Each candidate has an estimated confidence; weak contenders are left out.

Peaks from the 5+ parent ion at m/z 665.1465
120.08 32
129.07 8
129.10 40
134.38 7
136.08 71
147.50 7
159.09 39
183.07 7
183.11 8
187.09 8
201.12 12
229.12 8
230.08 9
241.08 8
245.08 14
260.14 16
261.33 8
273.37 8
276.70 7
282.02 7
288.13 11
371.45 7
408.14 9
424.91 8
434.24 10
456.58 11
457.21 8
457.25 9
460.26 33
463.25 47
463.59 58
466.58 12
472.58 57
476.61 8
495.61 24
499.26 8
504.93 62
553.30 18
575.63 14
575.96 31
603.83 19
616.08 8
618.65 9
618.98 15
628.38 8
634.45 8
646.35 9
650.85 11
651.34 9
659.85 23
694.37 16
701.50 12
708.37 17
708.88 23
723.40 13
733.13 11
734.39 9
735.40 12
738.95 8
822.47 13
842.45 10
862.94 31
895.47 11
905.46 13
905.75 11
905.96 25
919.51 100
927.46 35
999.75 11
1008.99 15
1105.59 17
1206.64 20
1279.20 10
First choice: DIRTGQEKRSFPPPDEYVTWPVFRWSK
Conf.: 0.90
Chemical formula: C154H225N41O42; Precursor error: +6.9 ppm; Backbone bonds with an ion: 12 of 26; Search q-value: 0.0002; Taxon: Trichoplusia ni; Order not shown by the fragments: D1-I2, R3-F11, P14-D15, F23-K27
Fragment annotation:
- y5+, 723.40
- y6+, 822.47
- y7+, 919.51
- y7++, 460.26
- y8+, 1105.59
- y8++, 553.30
- y9+, 1206.64
- y9++, 603.83
- y14++, 905.46
- b2+, 229.12
- b11++, 659.85
- b12++, 708.37
- b12+++, 472.58
- b13+++, 504.93
- b15++, 862.94
- b15+++, 575.63
- b16++, 927.46
- b16+++, 618.65
- b17++, 1008.99
- y1-H2O+, 129.10
- b11-H2O++, 650.85
- b11-NH3++, 651.34
- a2+, 201.12
- internal-DE, 245.08
- internal-TW-CO, 260.14
- internal-TW, 288.13
- internal-DEY, 408.14
- F immonium, 120.08
- Y immonium, 136.08
- W immonium, 159.09
- b16+++ M+1, 618.98
- b12++ M+1, 708.88
- y14++ M+1, 905.96

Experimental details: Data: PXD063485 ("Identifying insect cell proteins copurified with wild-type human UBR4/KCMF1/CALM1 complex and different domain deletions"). Organism(s): Trichoplusia ni. Complexes overexpressed in High Five cells, purified by HisTrap and size-exclusion chromatography; in-solution urea denaturation, DTT/IAA, digestion with trypsin, LysC or AspN (semi-specific N-terminal search); Orbitrap Exploris 480. Sample details: strain: High Five cells; material: purified recombinant human UBR4/KCMF1/CALM1 complex with copurified insect proteins; extract: HisTrap affinity and size-exclusion purification. Peptides were produced with Asp-N as the protease. The mass spectrometer used was Orbitrap Exploris 480, with HCD as the fragmentation method.